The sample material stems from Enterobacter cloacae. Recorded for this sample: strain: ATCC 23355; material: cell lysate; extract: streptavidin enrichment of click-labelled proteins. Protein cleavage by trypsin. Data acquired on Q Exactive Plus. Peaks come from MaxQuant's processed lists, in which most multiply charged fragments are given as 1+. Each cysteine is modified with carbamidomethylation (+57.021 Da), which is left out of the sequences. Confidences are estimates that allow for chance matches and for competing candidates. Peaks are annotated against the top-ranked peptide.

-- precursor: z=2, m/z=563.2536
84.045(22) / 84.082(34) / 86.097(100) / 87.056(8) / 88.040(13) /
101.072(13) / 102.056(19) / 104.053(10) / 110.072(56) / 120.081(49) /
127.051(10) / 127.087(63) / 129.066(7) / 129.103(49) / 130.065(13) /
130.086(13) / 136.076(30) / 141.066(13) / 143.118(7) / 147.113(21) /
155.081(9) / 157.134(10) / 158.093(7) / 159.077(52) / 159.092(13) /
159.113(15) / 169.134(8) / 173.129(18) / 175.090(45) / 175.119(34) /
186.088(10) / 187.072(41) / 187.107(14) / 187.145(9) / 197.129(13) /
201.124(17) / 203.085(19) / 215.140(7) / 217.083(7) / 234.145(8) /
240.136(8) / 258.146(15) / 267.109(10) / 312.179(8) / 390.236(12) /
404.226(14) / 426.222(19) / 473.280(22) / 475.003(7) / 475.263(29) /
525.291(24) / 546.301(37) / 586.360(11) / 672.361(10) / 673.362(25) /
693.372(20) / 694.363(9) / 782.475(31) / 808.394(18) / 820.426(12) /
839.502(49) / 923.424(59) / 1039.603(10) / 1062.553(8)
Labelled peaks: {"D immonium": 88.040, "M immonium": 104.053, "F immonium": 120.081, "y1-NH3": 158.093, "a2": 175.090, "y1": 175.119, "b2": 203.085, "y4": 404.226, "y5": 475.263, "y6": 546.301, "y7": 693.372, "y8": 808.394, "y9": 923.424}
Assignment: AMDDFAAATGR - secure, 99%
Mods: none
Elemental formula: C46H72N14O17S
Calculated monoisotopic mass: 1124.4921 Da
Error: +0.5 ppm
Intensity explained: 26%
Bond coverage: 7 of 10
Order taken from the database: A1-M2, A8-G10